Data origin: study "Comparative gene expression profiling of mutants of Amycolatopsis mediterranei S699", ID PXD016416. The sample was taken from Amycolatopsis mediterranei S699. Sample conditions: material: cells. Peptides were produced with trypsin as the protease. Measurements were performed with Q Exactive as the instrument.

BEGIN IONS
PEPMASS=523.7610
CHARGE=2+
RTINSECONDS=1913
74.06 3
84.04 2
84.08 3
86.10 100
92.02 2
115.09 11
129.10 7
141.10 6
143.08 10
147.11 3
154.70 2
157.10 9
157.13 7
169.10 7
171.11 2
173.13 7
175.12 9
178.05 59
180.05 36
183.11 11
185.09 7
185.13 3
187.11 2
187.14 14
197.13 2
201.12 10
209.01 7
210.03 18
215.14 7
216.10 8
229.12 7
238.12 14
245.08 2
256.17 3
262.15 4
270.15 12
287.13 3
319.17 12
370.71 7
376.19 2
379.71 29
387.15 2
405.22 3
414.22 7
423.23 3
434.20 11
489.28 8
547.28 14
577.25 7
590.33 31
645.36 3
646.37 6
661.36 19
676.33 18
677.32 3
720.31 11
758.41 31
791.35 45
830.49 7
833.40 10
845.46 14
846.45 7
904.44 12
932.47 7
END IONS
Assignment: AAIDELDSGR
Estimated confidence: 99%
Could also be: none close
Molecular formula: C42H71N13O18 | Calculated monoisotopic mass: 1045.5040 Da | Precursor mass error: +3.3 ppm | Share of listed intensity explained: 33% | Measured neutral mass: 1045.507 Da | Stretches of unproven order: S8-G9
Peak assignments:
175.12	y1
319.17	y3
434.20	y4
547.28	y5
676.33	y6
791.35	y7
904.44	y8
143.08	b2
256.17	b3
115.09	a2
84.04	Imm-E-H2O
86.10	Imm-L/I
Probable co-eluting peptide: LSSPATLNSR (2+), giving b2 201.12, y2 262.15, y3 376.19, y4 489.28, y5 590.33, y6 661.36, y7 758.41, y9 932.47